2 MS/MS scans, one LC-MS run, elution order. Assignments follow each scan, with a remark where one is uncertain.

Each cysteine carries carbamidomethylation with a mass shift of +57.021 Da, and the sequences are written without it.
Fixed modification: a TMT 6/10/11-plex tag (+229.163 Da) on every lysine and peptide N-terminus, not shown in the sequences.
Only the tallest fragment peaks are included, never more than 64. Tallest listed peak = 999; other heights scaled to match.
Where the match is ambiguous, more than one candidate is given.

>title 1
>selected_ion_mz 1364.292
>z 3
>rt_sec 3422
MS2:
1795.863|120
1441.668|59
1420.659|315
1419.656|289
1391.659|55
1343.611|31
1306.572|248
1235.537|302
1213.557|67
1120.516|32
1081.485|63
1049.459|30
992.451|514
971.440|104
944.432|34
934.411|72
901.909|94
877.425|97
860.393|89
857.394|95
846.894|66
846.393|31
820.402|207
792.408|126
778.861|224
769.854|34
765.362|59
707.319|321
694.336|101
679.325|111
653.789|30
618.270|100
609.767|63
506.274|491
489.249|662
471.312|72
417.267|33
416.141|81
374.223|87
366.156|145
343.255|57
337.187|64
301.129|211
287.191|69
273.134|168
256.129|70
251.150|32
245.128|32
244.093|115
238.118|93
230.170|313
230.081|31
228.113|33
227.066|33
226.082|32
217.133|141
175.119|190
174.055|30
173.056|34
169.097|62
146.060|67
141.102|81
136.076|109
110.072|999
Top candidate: GSDW[Dioxidation]LGDQDAIHYM[Oxidation]TEQAPASVVELENYGMPFSR
Match probability: 90%
Molecular formula: C175[13C]4H265N44[15N]O61S2 | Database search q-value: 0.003 | Order not shown by the fragments: M14-A18, P19-V22, V23-E24, L25-E26, G29-M30, P31-S33
Assignments: 110.07: immonium H | 136.08: immonium Y | 141.10: AP-CO internal | 169.10: AP internal | 173.06: GD internal | 175.12: y1 | 217.13: PF-CO internal | 230.17: whole tag | 238.12: PAS-H2O internal | 244.09: DQ internal | 245.13: PF internal | 251.15: IH internal | 256.13: PAS internal | 273.13: HY-CO internal | 287.19: b1 | 301.13: HY internal | 374.22: b2 | 416.14: GDQD internal | 489.25: b3 | 506.27: y4 | 679.33: a4 | 694.34: y6 | 707.32: b4 | 769.85: b12-H2O^2 | 778.86: b12^2 | 792.41: a5 | 820.40: b5 | 857.39: y7 | 860.39: b13^2 | 877.43: b6 | 971.44: y8 | 992.45: b7 | 1120.52: b8 | 1213.56: y10 | 1235.54: b9 | 1306.57: b10 | 1391.66: a11 | 1419.66: b11 | 1420.66: b11 M+1 | 1441.67: y12 | 1795.86: y16

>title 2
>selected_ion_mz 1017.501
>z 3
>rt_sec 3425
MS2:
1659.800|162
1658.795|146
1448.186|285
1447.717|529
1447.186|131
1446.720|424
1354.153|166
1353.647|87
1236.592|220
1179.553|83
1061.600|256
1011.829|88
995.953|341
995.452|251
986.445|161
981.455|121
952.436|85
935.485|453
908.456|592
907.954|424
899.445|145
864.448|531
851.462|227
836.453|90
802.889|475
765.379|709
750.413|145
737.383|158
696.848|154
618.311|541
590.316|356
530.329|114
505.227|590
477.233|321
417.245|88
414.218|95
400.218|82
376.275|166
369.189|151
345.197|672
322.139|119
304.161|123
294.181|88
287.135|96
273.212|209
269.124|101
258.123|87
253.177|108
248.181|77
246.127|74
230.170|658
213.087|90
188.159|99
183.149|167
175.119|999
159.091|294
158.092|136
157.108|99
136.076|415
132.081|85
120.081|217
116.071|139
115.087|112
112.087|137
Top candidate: DCIFVAWDRPDSD[Dehydrated]GGSPITGYLIER
Match probability: 45%
Close rivals: DCIFVAWDRPDSDGGS[Dehydrated]PITGYLIER (confidence 20%); DCIFVAWDRPDS[Dehydrated]DGGSPITGYLIER (confidence 20%)
The fragments leave the site open.
Assignments, taking the likeliest candidate: 112.09: immonium R-NH3 | 120.08: immonium F | 136.08: immonium Y | 157.11: y1-H2O | 158.09: y1-NH3 | 159.09: immonium W | 175.12: y1 | 213.09: PD internal | 230.17: whole tag | 258.12: AW internal | 287.14: y2-NH3 | 304.16: y2 | 322.14: TGY internal | 345.20: b1 | 369.19: DRP internal | 400.22: y3-NH3 | 417.25: y3 | 477.23: a2 | 505.23: b2 | 530.33: y4 | 590.32: a3 | 618.31: b3 | 696.85: b9^2 | 737.38: a4 | 750.41: y6 | 765.38: b4 | 802.89: b11^2 | 836.45: a5 | 851.46: y7 | 864.45: b5 | 899.45: y17-NH3^2 | 907.95: y17^2 | 908.46: y17^2 M+1 | 935.49: b6 | 986.45: b16-H2O^2 | 995.45: b16^2 | 995.95: b16^2 M+1 | 1011.83: precursor-NH3^3 | 1061.60: y9 | 1179.55: b20^2 | 1236.59: b8 | 1353.65: y24^2 | 1354.15: y24^2 M+1 | 1446.72: y14 | 1447.72: y14 M+1 | 1658.80: y16 | 1659.80: y16 M+1

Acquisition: Sampled organism(s): Mus musculus. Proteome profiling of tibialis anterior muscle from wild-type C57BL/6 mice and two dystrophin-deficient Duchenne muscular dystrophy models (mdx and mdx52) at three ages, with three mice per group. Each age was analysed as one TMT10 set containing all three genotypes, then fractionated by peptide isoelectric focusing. The sample: strain: C57BL/6 background; material: tibialis anterior muscle; health: mixed: healthy and Duchenne muscular dystrophy models; time: 16 weeks of age; multiplexed genotypes: wild type, mdx, mdx52 (3 mice each); fraction: IEF fraction 13. Cleavage enzyme: trypsin. Instrument: Q Exactive; fragmentation: HCD.